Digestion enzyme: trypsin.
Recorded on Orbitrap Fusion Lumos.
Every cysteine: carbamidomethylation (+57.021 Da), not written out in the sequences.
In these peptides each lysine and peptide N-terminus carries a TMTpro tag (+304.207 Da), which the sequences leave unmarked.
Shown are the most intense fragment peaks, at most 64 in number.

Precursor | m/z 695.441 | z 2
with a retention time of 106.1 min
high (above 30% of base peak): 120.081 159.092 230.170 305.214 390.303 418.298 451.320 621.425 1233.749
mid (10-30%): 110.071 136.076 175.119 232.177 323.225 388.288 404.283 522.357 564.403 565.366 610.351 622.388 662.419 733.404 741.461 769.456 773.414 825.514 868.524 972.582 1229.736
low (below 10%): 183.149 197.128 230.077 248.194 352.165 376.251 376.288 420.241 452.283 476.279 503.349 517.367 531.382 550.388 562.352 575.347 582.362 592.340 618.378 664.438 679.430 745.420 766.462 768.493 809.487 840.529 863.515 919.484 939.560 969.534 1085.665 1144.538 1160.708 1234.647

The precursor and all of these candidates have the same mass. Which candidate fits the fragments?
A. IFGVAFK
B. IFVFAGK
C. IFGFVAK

C = IFGFVAK. Matches among the b and y ions: 8 for A, 7 for B and 12 for C.

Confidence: 99%
Matched peaks:
* 451.320 = y_1
* 522.357 = y_2
* 621.425 = y_3
* 768.493 = y_4
* 825.514 = y_5
* 972.582 = y_6
* 418.298 = b_1
* 565.366 = b_2
* 622.388 = b_3
* 769.456 = b_4
* 868.524 = b_5
* 939.560 = b_6
* 390.303 = a_1
* 741.461 = a_4
* 840.529 = a_5
* 352.165 = int(FGF)
* 120.081 = imm F
* 305.214 = tag ion